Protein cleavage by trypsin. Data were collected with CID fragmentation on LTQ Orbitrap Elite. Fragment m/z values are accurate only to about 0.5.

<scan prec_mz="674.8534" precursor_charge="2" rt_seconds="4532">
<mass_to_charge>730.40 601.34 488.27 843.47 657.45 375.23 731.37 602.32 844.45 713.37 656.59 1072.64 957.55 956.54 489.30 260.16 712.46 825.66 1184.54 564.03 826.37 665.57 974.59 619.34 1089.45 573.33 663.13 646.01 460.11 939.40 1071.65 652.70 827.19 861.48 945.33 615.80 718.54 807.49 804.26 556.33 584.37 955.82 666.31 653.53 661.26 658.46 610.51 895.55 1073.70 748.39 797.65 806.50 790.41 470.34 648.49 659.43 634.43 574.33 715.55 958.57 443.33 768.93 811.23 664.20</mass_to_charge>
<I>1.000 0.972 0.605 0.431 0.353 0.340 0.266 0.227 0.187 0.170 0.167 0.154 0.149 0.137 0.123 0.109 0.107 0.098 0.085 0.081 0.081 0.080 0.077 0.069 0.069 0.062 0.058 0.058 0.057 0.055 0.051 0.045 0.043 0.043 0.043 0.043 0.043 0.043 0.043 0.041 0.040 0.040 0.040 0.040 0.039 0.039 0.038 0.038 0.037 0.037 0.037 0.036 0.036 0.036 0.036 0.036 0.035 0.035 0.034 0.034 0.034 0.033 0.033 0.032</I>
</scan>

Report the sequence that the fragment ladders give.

Charge 2+ and m/z 674.8534 put the neutral mass of the precursor at 1347.692 Da.

y series, C-terminal end first, starting from the mass of water plus a proton (19.018):
y2 260.16: +241.14 = a gap (could be K/Q + L/I, in either order)
y3 375.23: +115.07 = D
y4 488.27: +113.04 = L/I
y5 601.34: +113.07 = L/I
y6 730.40: +129.06 = E
y7 843.47: +113.07 = L/I
y8 957.55: +114.08 = N
y9 1072.64: +115.09 = D
Subtract the last y ion from the whole peptide (MH+): 276.06 = a gap (could be E + F, or E + M(+15.99), or L/I + Y, in either order)

b ions: N-terminus first, starting mass one proton (1.007):
b ion 619.34: +618.33 = a gap, not read here
b ion 748.39: +129.05 = E
b ion 861.48: +113.09 = L/I
b ion 974.59: +113.11 = L/I
b ion 1089.45: +114.86 = D
Remaining mass between the last b ion and MH+ - H2O: 241.24 = a gap (could be K/Q + L/I, in either order)

Result: {276.06}DNLELLD{241.14}, incomplete where a mass is shown. L stands for leucine or isoleucine, which have the same mass.

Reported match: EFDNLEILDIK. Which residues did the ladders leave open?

- EF: calculated 276.111, observed 276.06
- IK: calculated 241.179, observed 241.14
The whole peptide comes to 1347.692 Da, against 1347.692 measured.

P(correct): 0.99
What each peak is:
260.16	y2 +IK
375.23	y3 +D
488.27	y4 +L
601.34	y5 +I
730.40	y6 +E
843.47	y7 +L
957.55	y8 +N
1072.64	y9 +D
619.34	b5
748.39	b6 +E
861.48	b7 +I
974.59	b8 +L
1089.45	b9 +D
584.37	y5-NH3
712.46	y6-H2O
713.37	y6-NH3
826.37	y7-NH3
956.54	b8-H2O
1184.54	b10-H2O
489.30	y4 isotope
602.32	y5 isotope
731.37	y6 isotope
827.19	y7-NH3 isotope
844.45	y7 isotope
958.57	y8 isotope
1073.70	y9 isotope